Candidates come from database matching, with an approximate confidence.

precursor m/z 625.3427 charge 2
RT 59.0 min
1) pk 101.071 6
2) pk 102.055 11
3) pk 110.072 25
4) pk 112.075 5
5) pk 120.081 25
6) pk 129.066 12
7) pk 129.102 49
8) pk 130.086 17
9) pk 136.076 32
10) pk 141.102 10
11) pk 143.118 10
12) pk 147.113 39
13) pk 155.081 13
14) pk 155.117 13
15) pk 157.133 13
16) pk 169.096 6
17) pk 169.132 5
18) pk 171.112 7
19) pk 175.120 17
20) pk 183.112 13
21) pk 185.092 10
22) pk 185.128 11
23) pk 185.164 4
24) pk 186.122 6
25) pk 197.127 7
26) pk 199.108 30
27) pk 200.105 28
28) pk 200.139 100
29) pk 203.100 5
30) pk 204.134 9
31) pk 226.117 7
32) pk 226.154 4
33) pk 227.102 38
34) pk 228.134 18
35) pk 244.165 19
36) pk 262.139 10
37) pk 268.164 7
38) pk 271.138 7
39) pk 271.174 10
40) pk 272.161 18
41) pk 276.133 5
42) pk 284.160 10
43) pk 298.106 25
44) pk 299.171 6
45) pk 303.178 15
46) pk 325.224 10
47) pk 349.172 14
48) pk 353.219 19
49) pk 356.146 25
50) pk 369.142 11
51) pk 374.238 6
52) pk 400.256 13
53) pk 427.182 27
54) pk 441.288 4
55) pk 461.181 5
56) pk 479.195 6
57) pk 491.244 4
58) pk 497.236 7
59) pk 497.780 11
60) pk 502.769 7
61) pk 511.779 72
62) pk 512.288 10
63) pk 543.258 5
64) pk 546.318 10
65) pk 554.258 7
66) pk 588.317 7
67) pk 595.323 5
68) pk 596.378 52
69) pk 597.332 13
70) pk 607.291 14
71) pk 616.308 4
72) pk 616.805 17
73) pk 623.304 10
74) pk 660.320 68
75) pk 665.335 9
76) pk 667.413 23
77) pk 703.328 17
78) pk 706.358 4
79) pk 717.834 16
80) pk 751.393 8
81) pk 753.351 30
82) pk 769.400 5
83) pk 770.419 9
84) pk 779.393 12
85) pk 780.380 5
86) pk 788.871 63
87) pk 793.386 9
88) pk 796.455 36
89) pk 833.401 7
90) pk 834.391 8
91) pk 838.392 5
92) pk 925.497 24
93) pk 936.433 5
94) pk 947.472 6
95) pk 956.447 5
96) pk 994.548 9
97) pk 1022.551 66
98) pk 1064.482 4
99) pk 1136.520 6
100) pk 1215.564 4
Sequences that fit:
1. NIPEEAPVK(fo)PK, good, 90%
Elemental formula: C56H92N14O18
Theoretical neutral mass: 1248.6714 Da
Precursor error: -0.4 ppm
Share of listed intensity explained: 40%
Backbone bonds with an ion: 8 of 10
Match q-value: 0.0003
Species: Mus musculus
Matched peaks: 102.055 is imm. E | 129.102 is y1-H2O | 130.086 is y1-NH3 | 147.113 is y1 | 200.139 is a2 | 226.154 is y2-H2O | 228.134 is b2 | 244.165 is y2 | 268.164 is int. APV | 353.219 is int. PVK(fo) | 356.146 is int. PEE | 400.256 is y3 | 427.182 is int. PEEA | 502.769 is y9-H2O 2+ | 511.779 is y9 2+ | 596.378 is y5 | 623.304 is int. PEEAPV | 667.413 is y6 | 796.455 is y7 | 833.401 is b8-NH3 | 925.497 is y8 | 1022.551 is y9

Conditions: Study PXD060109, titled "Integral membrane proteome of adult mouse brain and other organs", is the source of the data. Sample: Mus musculus. Sample details: genotype: wild type; material: heart; extract: integral membrane fraction (carbonate-extracted); time: adult. Digestion enzyme: trypsin.